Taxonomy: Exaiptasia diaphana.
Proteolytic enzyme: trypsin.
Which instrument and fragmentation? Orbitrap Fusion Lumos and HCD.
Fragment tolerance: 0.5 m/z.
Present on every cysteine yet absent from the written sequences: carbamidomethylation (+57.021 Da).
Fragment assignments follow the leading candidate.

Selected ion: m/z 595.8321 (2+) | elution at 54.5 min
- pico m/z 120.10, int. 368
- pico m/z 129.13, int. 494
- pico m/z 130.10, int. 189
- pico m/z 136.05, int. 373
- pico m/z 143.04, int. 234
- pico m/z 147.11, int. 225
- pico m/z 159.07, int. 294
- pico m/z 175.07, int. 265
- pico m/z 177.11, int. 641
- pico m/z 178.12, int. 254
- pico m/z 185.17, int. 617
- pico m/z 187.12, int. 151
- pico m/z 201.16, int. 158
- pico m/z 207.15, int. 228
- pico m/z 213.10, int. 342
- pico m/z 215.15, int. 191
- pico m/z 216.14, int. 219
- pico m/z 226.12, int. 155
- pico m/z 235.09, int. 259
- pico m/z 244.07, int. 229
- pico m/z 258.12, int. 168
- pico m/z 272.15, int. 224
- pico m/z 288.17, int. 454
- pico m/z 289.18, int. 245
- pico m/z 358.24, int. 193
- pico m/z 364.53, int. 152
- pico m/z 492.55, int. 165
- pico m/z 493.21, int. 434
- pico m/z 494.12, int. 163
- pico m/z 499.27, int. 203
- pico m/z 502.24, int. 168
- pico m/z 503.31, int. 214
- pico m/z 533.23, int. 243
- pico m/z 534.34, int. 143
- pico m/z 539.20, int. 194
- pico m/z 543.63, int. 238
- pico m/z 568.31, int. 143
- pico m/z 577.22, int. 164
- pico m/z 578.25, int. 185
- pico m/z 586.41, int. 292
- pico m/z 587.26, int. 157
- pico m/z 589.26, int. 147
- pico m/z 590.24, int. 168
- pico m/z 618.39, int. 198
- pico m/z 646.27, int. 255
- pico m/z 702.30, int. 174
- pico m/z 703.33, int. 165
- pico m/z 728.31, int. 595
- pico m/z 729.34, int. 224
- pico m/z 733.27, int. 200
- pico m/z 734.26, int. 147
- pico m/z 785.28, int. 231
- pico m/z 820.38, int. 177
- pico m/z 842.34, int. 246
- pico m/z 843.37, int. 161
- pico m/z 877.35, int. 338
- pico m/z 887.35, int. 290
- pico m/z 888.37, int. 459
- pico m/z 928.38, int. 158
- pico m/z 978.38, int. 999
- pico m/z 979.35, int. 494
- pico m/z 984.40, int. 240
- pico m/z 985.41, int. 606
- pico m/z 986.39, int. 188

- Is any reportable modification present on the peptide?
  Modifications to report: none.

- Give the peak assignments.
  175.07 (y(1)) | 272.15 (y(2)) | 533.23 (y(4)) | 646.27 (y(5)) | 733.27 (y(6)) | 820.38 (y(7)) | 877.35 (y(8)) | 978.38 (y(9)) | 539.20 (y(10)^2) | 213.10 (b(2)) | 185.17 (a(2)) | 120.10 (immonium F) | 979.35 (y(9) iso1)

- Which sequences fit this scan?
  LVTGSSLFNPR - 99%

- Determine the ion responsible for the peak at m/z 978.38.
  That's y(9) at m/z 978.38, in other words the last 9 residues (TGSSLFNPR), charge 1+.